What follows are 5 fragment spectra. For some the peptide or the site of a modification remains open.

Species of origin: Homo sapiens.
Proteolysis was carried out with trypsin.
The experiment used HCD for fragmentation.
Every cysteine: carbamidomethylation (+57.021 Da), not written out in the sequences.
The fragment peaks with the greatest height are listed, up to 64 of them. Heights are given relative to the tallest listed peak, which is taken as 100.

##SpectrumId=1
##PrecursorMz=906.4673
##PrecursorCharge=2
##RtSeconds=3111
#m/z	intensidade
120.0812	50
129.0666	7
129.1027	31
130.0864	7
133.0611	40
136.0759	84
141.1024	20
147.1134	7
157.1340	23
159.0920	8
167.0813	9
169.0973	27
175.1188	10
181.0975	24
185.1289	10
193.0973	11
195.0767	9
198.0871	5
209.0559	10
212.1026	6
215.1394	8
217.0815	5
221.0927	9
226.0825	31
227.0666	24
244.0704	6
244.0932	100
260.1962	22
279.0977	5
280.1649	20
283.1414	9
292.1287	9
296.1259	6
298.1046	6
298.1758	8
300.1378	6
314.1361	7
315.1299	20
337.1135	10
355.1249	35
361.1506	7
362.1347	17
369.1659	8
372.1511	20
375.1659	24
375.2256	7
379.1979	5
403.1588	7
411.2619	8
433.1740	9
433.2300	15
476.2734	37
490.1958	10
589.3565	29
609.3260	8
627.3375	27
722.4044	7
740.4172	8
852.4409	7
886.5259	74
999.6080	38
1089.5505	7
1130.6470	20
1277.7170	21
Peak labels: 147.1134 (y(1)), 260.1962 (y(2)), 375.2256 (y(3)), 476.2734 (y(4)), 589.3565 (y(5)), 886.5259 (y(8)), 999.6080 (y(9)), 1130.6470 (y(10)), 1277.7170 (y(11)), 244.0932 (b(2)), 315.1299 (b(3)), 372.1511 (b(4)), 129.1027 (y(1)-H2O), 130.0864 (y(1)-NH3), 226.0825 (b(2)-H2O), 227.0666 (b(2)-NH3), 298.1046 (b(3)-NH3), 355.1249 (b(4)-NH3), 129.0666 (internal AG), 193.0973 (internal GY-CO), 215.1394 (internal IT), 217.0815 (internal TD), 221.0927 (internal GY), 280.1649 (internal PTV-H2O), 292.1287 (internal AGY), 298.1758 (internal PTV), 411.2619 (internal LPTV), 627.3375 (internal PTVITD), 120.0812 (imm F), 136.0759 (imm Y)
Possible identities: {"NQ(+0.98)AGYFMLPTVITDIK": 0.55, "N(+0.98)QAGYFMLPTVITDIK": 0.40}

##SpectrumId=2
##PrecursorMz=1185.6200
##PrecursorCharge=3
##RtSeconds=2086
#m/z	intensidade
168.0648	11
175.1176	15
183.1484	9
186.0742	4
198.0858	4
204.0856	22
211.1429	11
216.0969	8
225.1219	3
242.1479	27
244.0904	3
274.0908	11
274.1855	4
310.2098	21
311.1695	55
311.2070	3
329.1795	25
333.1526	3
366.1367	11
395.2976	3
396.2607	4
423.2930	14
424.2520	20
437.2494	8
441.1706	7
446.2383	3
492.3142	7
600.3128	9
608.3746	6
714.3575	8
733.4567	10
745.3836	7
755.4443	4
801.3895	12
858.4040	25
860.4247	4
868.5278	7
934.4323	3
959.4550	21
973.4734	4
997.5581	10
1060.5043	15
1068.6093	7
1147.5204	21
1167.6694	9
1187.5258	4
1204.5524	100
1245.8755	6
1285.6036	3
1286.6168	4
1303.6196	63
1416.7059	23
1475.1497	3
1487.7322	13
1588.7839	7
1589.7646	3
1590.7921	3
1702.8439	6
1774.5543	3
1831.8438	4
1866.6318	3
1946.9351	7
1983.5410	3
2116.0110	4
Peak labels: 175.1176 (y(1)), 274.1855 (y(2)), 437.2494 (y(3)), 600.3128 (y(4)), 714.3575 (y(5)), 801.3895 (y(6)), 858.4040 (y(7)), 959.4550 (y(8)), 1060.5043 (y(9)), 1147.5204 (y(10)), 1204.5524 (y(11)), 1303.6196 (y(12)), 1416.7059 (y(13)), 1487.7322 (y(14)), 1588.7839 (y(15)), 1702.8439 (y(16)), 973.4734 (y(18)²⁺), 2116.0110 (y(20)), 242.1479 (b(2)), 329.1795 (b(3)), 1187.5258 (y(11)-NH3), 1285.6036 (y(12)-H2O), 225.1219 (b(2)-NH3), 311.1695 (b(3)-H2O), 424.2520 (b(4)-H2O), 733.4567 (b(7)-H2O), 183.1484 (internal IP-CO), 198.0858 (internal QS-H2O), 211.1429 (internal IP), 216.0969 (internal QS), 244.0904 (internal DQ), 310.2098 (internal PLV), 333.1526 (internal GQF), 423.2930 (internal IPLV), 441.1706 (internal NYY), 446.2383 (internal IGQF), 608.3746 (internal PLVIGQ), 1286.6168 (y(12)-H2O isotope)
Possible identities: {"IQSIPLVIGQFLEAVDQNTAIVGSTTGSNYYVR at M+1": 0.70, "IQSIPLVIGQ(+0.98)FLEAVDQNTAIVGSTTGSNYYVR": 0.10}

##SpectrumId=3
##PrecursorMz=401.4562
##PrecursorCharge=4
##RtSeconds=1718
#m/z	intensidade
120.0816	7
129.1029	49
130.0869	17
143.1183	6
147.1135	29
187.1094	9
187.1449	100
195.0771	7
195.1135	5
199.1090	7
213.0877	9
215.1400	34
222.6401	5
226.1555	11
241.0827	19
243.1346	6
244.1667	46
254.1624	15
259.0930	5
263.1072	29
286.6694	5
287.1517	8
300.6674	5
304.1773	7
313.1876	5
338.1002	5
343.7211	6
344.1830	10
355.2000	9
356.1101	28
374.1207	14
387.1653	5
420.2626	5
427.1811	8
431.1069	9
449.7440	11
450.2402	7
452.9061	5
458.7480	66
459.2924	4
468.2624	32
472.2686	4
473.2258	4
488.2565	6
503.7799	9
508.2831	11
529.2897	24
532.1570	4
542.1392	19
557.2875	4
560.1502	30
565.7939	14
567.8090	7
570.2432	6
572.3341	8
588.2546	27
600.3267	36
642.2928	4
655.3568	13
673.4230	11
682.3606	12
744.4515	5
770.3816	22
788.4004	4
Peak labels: 147.1135 (y(1)), 459.2924 (y(4)), 343.7211 (y(6)²⁺), 458.7480 (y(8)²⁺), 508.2831 (y(9)²⁺), 565.7939 (y(10)²⁺), 215.1400 (b(2)), 344.1830 (b(3)), 473.2258 (b(4)), 588.2546 (b(5)), 129.1029 (y(1)-H2O), 130.0869 (y(1)-NH3), 449.7440 (y(8)-H2O²⁺), 557.2875 (y(10)-NH3²⁺), 570.2432 (b(5)-H2O), 187.1449 (a(2)), 313.1876 (internal PSK), 356.1101 (internal EED-H2O), 374.1207 (internal EED), 387.1653 (internal DDR)
Possible identities: {"TLEEDVDDRAPSKK": 0.99}
Chemical formula: C66H111N19O27 | Error: +3.7 ppm

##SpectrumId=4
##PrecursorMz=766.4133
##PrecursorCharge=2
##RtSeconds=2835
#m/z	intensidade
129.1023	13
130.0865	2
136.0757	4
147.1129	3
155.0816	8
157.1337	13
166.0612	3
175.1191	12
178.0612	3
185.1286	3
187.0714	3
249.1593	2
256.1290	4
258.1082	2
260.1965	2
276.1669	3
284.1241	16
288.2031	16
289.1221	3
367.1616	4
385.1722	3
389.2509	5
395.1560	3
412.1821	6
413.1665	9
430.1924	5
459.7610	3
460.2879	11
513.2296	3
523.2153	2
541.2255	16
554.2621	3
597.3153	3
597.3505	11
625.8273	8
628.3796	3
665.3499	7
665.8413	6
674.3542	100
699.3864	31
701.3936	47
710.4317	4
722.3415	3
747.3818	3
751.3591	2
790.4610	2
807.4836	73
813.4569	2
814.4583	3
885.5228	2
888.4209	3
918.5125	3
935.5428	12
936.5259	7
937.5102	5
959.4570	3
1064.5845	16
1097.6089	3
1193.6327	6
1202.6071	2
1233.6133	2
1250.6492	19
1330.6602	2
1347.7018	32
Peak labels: 175.1191 (y(1)), 276.1669 (y(2)), 389.2509 (y(3)), 460.2879 (y(4)), 597.3505 (y(5)), 710.4317 (y(6)), 807.4836 (y(7)), 935.5428 (y(8)), 1064.5845 (y(9)), 1193.6327 (y(10)), 597.3153 (y(10)²⁺), 1250.6492 (y(11)), 625.8273 (y(11)²⁺), 1347.7018 (y(12)), 674.3542 (y(12)²⁺), 185.1286 (b(2)), 790.4610 (y(7)-NH3), 918.5125 (y(8)-NH3), 459.7610 (y(8)-NH3²⁺), 1233.6133 (y(11)-NH3), 665.3499 (y(12)-H2O²⁺), 665.8413 (y(12)-NH3²⁺), 157.1337 (a(2)), 155.0816 (internal PG), 187.0714 (internal GE), 258.1082 (internal Q(+0.98)Q), 284.1241 (internal PGE), 413.1665 (internal PGEQ(+0.98)), 541.2255 (internal PGEQ(+0.98)Q)
Possible identities: {"ALPGEQ(+0.98)QPLHALTR": 0.70, "ALPGEQQ(+0.98)PLHALTR": 0.25}

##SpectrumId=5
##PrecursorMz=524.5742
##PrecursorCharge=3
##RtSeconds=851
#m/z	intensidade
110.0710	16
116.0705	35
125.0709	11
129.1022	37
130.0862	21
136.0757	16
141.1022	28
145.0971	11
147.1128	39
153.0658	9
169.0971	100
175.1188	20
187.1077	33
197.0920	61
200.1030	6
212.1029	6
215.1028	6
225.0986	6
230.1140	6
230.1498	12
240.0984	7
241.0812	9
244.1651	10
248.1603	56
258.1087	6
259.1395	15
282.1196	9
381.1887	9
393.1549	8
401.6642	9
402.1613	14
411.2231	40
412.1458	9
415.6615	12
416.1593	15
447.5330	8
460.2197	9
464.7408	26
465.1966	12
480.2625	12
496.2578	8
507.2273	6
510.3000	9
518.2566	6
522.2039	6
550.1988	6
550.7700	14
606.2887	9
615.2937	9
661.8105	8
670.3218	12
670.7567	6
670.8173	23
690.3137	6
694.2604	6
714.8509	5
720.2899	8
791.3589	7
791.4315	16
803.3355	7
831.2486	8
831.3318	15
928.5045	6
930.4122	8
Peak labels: 147.1128 (y(1)), 248.1603 (y(2)), 411.2231 (y(3)), 510.3000 (y(4)), 464.7408 (y(8)²⁺), 550.7700 (y(10)²⁺), 215.1028 (b(2)), 129.1022 (y(1)-H2O), 130.0862 (y(1)-NH3), 230.1498 (y(2)-H2O), 197.0920 (b(2)-H2O), 116.0705 (a(1)), 187.1077 (a(2)), 282.1196 (internal HGS), 381.1887 (internal GSHV), 110.0710 (imm H), 136.0757 (imm Y)
Possible identities: {"(+42.01)-TAQEGDHGSHVYTK": 0.99}
Chemical formula: C66H98N20O25 | Error: -0.3 ppm